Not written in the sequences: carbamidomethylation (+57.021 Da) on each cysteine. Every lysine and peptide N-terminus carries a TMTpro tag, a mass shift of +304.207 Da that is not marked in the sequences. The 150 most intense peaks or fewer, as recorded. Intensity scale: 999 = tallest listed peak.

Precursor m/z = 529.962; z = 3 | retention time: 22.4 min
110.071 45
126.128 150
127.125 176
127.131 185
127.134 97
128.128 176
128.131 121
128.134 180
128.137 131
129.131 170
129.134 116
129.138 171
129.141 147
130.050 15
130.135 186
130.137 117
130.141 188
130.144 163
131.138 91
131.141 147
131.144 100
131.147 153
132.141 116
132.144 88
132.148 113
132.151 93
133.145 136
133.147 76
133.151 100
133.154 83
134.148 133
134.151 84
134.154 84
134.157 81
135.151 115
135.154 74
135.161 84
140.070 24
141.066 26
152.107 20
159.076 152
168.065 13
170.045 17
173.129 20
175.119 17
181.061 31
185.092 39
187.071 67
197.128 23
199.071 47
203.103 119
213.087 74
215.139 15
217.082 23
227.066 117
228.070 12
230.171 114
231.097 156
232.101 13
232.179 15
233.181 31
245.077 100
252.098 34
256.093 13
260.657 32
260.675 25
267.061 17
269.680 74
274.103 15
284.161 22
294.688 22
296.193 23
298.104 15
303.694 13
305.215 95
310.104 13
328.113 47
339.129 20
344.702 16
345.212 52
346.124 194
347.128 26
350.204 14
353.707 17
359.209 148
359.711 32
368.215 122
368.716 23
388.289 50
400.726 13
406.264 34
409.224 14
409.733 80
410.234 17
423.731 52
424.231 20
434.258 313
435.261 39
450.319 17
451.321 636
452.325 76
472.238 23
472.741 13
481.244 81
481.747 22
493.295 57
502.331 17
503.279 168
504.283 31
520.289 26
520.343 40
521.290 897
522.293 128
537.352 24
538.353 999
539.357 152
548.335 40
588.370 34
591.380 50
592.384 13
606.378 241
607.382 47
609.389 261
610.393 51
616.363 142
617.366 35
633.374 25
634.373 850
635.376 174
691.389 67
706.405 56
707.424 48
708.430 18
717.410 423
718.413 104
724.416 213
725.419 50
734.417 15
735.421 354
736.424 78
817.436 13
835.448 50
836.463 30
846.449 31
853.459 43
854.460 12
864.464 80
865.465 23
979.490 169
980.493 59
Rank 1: ESLTEDASK (99%)
PTMs: only the fixed ones; Formula: C55[13C]14H116N12[15N]4O25; Matched intensity: 88%; Cleavages seen: 8 of 8; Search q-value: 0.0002; From protein: Fanconi anemia group D2 protein (FANCD2, Q9BXW9); Protein positions: 14-22; Observed mass: 1586.864 Da
Fragment matches: 126.128: reporter, 127.125: reporter, 127.131: reporter, 127.134: reporter, 128.128: reporter, 128.131: reporter, 128.134: reporter, 128.137: reporter, 129.131: reporter, 129.134: reporter, 129.138: reporter, 129.141: reporter, 130.135: reporter, 130.137: reporter, 130.141: reporter, 130.144: reporter, 131.138: reporter, 131.141: reporter, 131.144: reporter, 131.147: reporter, 132.141: reporter, 132.144: reporter, 132.148: reporter, 132.151: reporter, 133.145: reporter, 133.147: reporter, 133.151: reporter, 133.154: reporter, 134.148: reporter, 134.151: reporter, 134.154: reporter, 134.157: reporter, 135.151: reporter, 135.154: reporter, 135.161: reporter, 141.066: internal-AS-H2O, 159.076: internal-AS, 187.071: internal-DA, 197.128: internal-LT-H2O, 203.103: internal-TE-CO, 213.087: internal-TE-H2O, 215.139: internal-LT, 217.082: internal-ED-CO, 227.066: internal-ED-H2O, 228.070: internal-ED-H2O isotope, 231.097: internal-TE, 232.101: internal-TE isotope, 245.077: internal-ED, 256.093: internal-DAS-H2O, 260.675: y2-H2O^2+, 269.680: y2^2+, 274.103: internal-DAS, 296.193: y3-H2O^2+, 305.215: tag ion, 328.113: internal-TED-H2O, 346.124: internal-TED, 347.128: internal-TED isotope, 353.707: y4-H2O^2+, 406.264: a1, 434.258: b1, 435.261: b1 isotope, 451.321: y1, 452.325: y1 isotope, 493.295: a2, 503.279: b2-H2O, 504.283: b2-H2O isotope, 520.343: y2-H2O, 521.290: b2, 522.293: b2 isotope, 538.353: y2, 539.357: y2 isotope, 591.380: y3-H2O, 592.384: y3-H2O isotope, 606.378: a3, 607.382: a3 isotope, 609.389: y3, 610.393: y3 isotope, 616.363: b3-H2O, 617.366: b3-H2O isotope, 634.373: b3, 635.376: b3 isotope, 706.405: y4-H2O, 707.424: a4, 708.430: a4 isotope, 717.410: b4-H2O, 718.413: b4-H2O isotope, 724.416: y4, 725.419: y4 isotope, 735.421: b4, 736.424: b4 isotope, 835.448: y5-H2O, 836.463: a5, 846.449: b5-H2O, 853.459: y5, 854.460: y5 isotope, 864.464: b5, 865.465: b5 isotope, 979.490: b6, 980.493: b6 isotope

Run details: The sample was obtained from Homo sapiens. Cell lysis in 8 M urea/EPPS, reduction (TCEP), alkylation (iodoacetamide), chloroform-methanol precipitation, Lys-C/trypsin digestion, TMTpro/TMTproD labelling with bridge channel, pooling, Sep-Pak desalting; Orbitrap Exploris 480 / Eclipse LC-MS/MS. Conditions of this sample: material: cells. Cleaved with trypsin. Fragmentation was done with HCD.